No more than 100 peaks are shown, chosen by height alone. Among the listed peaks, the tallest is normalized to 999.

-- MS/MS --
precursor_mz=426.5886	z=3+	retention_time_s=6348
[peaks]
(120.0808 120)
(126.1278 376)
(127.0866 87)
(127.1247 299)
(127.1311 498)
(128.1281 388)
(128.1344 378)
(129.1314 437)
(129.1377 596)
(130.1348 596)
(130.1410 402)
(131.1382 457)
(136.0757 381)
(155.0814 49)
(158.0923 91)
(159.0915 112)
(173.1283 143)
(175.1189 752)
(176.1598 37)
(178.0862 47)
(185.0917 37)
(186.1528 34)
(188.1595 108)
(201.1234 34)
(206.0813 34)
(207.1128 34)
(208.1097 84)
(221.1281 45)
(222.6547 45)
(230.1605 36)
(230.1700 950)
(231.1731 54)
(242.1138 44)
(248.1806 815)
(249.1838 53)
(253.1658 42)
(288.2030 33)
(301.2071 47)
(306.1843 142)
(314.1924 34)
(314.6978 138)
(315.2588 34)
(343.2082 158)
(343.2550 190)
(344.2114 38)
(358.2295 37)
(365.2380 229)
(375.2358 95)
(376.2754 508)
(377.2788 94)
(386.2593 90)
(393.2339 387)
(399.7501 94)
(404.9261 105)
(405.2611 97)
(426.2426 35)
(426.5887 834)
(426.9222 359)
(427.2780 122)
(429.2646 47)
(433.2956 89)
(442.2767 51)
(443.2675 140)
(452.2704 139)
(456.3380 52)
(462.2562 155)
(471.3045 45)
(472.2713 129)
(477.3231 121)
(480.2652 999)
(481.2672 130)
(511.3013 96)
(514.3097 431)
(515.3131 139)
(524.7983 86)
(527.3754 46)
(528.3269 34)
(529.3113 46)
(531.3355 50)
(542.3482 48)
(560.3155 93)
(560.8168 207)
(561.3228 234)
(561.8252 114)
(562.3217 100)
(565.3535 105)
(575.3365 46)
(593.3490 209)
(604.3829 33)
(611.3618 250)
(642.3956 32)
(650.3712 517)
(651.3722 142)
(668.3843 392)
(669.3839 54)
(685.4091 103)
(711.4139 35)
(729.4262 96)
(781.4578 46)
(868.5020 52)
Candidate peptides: {"[+229.1629]-YSLGPSLRR": "99%"}
Theoretical neutral mass: 1276.7455 Da
Mass error: -1.2 ppm
Matched intensity: 73%
Backbone bonds with an ion: 7 of 8
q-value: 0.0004
Source protein: Inositol 1,4,5-trisphosphate-gated calcium channel ITPR3 (ITPR3, Q14573)
Location: 1842-1850
Protein's organism: Homo sapiens
Neutral mass: 1276.744 Da
Order taken from the database: L7-R8
Labelled peaks:
- reporter, 126.1278
- int(GP-CO), 127.0866
- reporter, 127.1247
- reporter, 127.1311
- reporter, 128.1281
- reporter, 128.1344
- reporter, 129.1314
- reporter, 129.1377
- reporter, 130.1348
- reporter, 130.1410
- reporter, 131.1382
- imm Y, 136.0757
- int(GP), 155.0814
- y1-NH3, 158.0923
- int(SL-CO), 173.1283
- y1, 175.1189
- int(PS), 185.0917
- int(SL), 201.1234
- y3++, 222.6547
- cleaved tag, 230.1700
- cleaved tag 13C, 231.1731
- int(GPS), 242.1138
- y5-NH3++, 306.1843
- y2-NH3, 314.1924
- y5++, 314.6978
- y6++, 343.2082
- a1, 365.2380
- b1, 393.2339
- y7++, 399.7501
- parent+++, 426.5887
- parent+++ 13C, 426.9222
- y8++, 443.2675
- a2, 452.2704
- b2-H2O, 462.2562
- b2, 480.2652
- b2 13C, 481.2672
- y4-NH3, 514.3097
- y4-NH3 13C, 515.3131
- y4, 531.3355
- a3, 565.3535
- b3-H2O, 575.3365
- b3, 593.3490
- y5-NH3, 611.3618
- b4, 650.3712
- b4 13C, 651.3722
- y6-NH3, 668.3843
- y6-NH3 13C, 669.3839
- y6, 685.4091
- y8-NH3, 868.5020

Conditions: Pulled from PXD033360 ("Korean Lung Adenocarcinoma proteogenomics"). Organism of origin: Homo sapiens. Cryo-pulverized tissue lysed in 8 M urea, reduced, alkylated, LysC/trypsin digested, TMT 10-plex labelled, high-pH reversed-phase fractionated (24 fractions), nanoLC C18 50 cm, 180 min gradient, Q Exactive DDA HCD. Conditions of this sample: material: lung tissue; clinical group: never-smoker lung adenocarcinoma without EGFR or ALK alteration; extract: tryptic peptides, high-pH reversed-phase fraction, global proteome; fraction: 8. Proteins were subjected to digestion with trypsin. The instrument in this experiment was Q Exactive; ions were fragmented by HCD.